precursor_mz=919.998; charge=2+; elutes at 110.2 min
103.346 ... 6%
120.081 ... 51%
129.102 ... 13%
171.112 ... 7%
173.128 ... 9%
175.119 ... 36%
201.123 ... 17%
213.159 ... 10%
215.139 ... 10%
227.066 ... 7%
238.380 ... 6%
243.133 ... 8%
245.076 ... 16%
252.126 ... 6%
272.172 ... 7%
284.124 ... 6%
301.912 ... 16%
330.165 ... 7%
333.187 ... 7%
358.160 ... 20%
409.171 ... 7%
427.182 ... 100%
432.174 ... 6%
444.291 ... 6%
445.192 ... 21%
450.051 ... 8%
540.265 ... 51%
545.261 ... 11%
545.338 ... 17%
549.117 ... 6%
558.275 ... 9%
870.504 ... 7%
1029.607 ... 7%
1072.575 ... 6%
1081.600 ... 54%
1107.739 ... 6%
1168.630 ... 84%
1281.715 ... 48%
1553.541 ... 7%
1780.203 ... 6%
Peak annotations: y1 175.12; y3 333.19; y5 545.34; y8 870.50; y10 1081.60; y11 1168.63; y12 1281.72; b2 245.08; b3 358.16; b4 445.19; b5 558.28; b2-H2O 227.07; b4-H2O 427.18; b5-H2O 540.27; a3 330.17; LS-CO internal 173.13; LS internal 201.12; VI internal 213.16; EL-CO internal 215.14; EL internal 243.13
Call: (fo)-SELSIISPNPLDVISAR, possible, 55% / S(fo)ELSIISPNPLDVISAR, unlikely, 30%
Localization is not certain.
Protein match: Collagen alpha-6(VI) chain (COL6A6, A0A2B4SLF6)
Taxon: Stylophora pistillata
Observed mass: 1837.981 Da

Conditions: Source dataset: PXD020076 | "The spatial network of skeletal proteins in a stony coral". The material is from Stylophora pistillata. Sample conditions: material: skeleton (cleaned skeletal powder); treatment: BS3 cross-linking; extract: EDTA-insoluble skeletal organic matrix. Protein cleavage by trypsin. Instrument for these spectra: Q Exactive HF.